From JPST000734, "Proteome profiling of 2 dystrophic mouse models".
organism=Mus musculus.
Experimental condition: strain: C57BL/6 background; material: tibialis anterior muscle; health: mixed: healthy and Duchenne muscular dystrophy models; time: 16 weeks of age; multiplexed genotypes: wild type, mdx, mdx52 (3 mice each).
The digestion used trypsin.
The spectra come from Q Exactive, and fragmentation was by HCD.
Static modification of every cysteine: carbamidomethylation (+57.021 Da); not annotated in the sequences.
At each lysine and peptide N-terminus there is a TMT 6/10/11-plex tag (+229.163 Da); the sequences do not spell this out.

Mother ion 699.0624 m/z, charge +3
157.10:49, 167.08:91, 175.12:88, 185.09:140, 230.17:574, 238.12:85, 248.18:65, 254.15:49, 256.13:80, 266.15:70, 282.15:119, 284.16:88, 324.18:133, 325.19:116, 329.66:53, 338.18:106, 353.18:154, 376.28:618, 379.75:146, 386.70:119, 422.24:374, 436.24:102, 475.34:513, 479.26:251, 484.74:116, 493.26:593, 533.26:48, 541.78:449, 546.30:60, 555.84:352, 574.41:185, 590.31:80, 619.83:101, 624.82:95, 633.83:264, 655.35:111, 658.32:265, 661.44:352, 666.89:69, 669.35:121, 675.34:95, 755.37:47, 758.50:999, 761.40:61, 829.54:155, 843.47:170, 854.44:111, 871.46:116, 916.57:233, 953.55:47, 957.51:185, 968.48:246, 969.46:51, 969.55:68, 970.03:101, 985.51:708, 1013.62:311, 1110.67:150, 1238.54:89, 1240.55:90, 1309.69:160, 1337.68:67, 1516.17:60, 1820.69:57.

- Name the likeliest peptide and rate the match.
  CREPVNPPSAPSVVK
Match confidence: 99%
Lower-ranked matches: none in contention

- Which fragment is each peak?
  758.50 = y(5); 985.51 = b(6); 376.28 = y(1); 493.26 = b(6)(2+); 230.17 = tag ion; 475.34 = y(2); 541.78 = b(7)(2+); 661.44 = y(4); 555.84 = y(9)(2+); 1013.62 = y(8); 658.32 = b(3)-NH3; 633.83 = b(9)(2+); 968.48 = b(6)-NH3; 916.57 = y(7); 574.41 = y(3); 957.51 = a(6); 843.47 = a(5); 1309.69 = a(10); 829.54 = y(6); 353.18 = int(PPSA); 1110.67 = y(9); 379.75 = y(5)(2+); 185.09 = int(PS); 669.35 = b(10)(2+); 386.70 = b(4)(2+); 282.15 = int(PPS); 484.74 = b(6)-NH3(2+); 871.46 = b(5); 854.44 = b(5)-NH3; 338.18 = b(3)(2+); 436.24 = b(5)(2+); 675.34 = b(3); 624.82 = b(9)-H2O(2+); 167.08 = int(PS-H2O); 284.16 = int(PSV); 238.12 = int(PSA-H2O); 590.31 = b(8)(2+); 256.13 = int(PSA); 266.15 = int(PSV-H2O); 1337.68 = b(10); 546.30 = b(2); 329.66 = b(3)-NH3(2+); 157.10 = int(PS-CO); 755.37 = b(4)-NH3